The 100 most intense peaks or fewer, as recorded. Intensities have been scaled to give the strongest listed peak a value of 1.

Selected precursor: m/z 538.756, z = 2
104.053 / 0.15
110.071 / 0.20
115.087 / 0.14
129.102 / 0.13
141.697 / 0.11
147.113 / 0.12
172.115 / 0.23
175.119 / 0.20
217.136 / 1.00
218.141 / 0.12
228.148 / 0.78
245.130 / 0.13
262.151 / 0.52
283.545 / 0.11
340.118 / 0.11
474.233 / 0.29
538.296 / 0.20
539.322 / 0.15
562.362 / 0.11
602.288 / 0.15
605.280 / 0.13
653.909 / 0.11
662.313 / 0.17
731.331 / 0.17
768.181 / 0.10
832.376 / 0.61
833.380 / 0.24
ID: MITEQPDSR
Chance of being right: 0.99
Cleavages seen: 6 of 8
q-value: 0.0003
From protein: Isoform 2 of Nucleolysin TIAR (TIAL1, Q01085-2)
Protein positions: 40-48
Organism: Homo sapiens
Neutral mass: 1075.497 Da
Fragment matches: 175.119 y1, 262.151 y2, 474.233 y4, 602.288 y5, 731.331 y6, 832.376 y7, 245.130 b2, 217.136 a2, 104.053 imm(M), 218.141 a2 M+1, 833.380 y7 M+1

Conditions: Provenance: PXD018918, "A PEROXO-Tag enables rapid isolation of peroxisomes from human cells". Sampled organism(s): Homo sapiens. The study introduces a peroxisome-targeted 3XHA epitope tag (PEROXO-Tag) and an anti-HA immunoprecipitation workflow for rapid isolation of peroxisomes from HEK293T cells, characterised by proteomics. Conditions of this sample: strain: HEK293T; material: whole-cell lysate; extract: none (whole-cell digest); pool: Control-PEROXO and HA-PEROXO cells combined, high pH fractionated. Proteins were digested with trypsin. Instrument | Q Exactive HF-X.